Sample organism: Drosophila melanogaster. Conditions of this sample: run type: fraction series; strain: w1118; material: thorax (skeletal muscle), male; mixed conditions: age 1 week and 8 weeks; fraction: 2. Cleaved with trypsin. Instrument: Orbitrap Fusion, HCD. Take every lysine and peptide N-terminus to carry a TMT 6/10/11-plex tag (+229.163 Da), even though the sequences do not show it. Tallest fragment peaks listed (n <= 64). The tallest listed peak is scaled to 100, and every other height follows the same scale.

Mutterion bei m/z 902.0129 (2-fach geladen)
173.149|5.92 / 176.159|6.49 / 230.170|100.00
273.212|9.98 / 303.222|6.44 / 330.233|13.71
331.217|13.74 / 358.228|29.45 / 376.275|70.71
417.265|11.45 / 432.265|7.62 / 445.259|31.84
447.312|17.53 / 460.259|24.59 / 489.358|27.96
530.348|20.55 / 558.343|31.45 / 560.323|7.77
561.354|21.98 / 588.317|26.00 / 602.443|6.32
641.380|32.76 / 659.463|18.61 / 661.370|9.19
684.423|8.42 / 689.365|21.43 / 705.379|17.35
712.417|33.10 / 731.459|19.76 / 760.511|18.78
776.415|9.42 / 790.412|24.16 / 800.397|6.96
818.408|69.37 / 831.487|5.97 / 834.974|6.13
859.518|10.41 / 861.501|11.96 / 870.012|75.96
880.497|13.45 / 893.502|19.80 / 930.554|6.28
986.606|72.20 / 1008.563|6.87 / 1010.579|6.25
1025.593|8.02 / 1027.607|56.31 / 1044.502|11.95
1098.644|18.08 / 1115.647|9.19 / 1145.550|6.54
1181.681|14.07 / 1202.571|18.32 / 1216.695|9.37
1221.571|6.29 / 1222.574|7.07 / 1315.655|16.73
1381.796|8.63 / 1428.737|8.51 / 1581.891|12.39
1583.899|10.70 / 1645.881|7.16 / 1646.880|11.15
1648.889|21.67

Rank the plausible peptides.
{"QSLM(+15.99)APAQGLNAK": "99%"}

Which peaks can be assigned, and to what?
intact tag 230.170
a1 330.233
b1 358.228
y1 376.275
a2 417.265
b2 445.259
y2 447.312
a3 530.348
b3 558.343
y3 561.354
b4-CH4SO 641.380
b4 705.379
b5-CH4SO 712.417
y5 731.459
b5 776.415
y6 859.518
precursor-CH4SO²⁺ 870.012
precursor-NH3²⁺ 893.502
y7 930.554
b8-CH4SO 1008.563
y8-NH3 1010.579
y8 1027.607
y9 1098.644
y10-CH4SO 1181.681
y12-CH4SO 1381.796

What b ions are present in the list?
b1, b2, b3, b4 and b5.